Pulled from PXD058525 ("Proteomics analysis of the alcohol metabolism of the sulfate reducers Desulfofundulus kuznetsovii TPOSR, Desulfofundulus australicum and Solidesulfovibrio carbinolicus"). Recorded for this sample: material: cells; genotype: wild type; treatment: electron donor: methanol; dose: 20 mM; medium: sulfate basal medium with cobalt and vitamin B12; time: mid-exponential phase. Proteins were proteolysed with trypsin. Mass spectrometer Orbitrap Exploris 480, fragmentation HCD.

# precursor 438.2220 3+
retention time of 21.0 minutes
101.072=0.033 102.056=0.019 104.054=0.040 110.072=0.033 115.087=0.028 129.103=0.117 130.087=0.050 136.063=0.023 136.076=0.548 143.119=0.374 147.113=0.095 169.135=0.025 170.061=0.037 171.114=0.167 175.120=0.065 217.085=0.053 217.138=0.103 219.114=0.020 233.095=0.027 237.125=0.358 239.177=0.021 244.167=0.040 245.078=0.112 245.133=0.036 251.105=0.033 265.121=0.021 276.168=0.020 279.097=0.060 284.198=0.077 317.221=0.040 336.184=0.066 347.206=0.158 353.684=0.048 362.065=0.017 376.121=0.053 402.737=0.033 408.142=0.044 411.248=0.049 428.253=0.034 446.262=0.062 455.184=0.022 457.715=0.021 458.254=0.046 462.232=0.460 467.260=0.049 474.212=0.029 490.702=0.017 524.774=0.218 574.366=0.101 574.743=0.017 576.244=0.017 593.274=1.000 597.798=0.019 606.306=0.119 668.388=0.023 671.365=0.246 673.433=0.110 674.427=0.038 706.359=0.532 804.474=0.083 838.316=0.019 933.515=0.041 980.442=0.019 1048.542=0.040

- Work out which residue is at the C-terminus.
  Lysine, written K.

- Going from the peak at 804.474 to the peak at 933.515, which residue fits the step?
  The residue matching the gap of 129.041 is glutamate (E), residue mass 129.043.

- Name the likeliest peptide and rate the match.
  TYDEMVKEGLK (0.99)

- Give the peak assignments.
  Imm-E (102.056) | Imm-M (104.054) | y1-H2O (129.103) | y1-NH3 (130.087) | Imm-Y (136.076) | y1 (147.113) | a2 (237.125) | b2 (265.121) | y3 (317.221) | int(DEM) (376.121) | y7^2+ (402.737) | int(YDE) (408.142) | y4-H2O (428.253) | y4 (446.262) | y8-H2O^2+ (458.254) | y8^2+ (467.260) | y9^2+ (524.774) | y5 (574.366) | y10-NH3^2+ (597.798) | y10^2+ (606.306) | y6 (673.433) | y7 (804.474) | y8 (933.515) | y9 (1048.542)
Looks chimeric with: GLIMDATR/2 at m/z 438.74, with b2 (171.114) | y1 (175.120) | y2 (276.168) | b3 (284.198) | y3 (347.206) | y4 (462.232) | y5 (593.274) | y6 (706.359)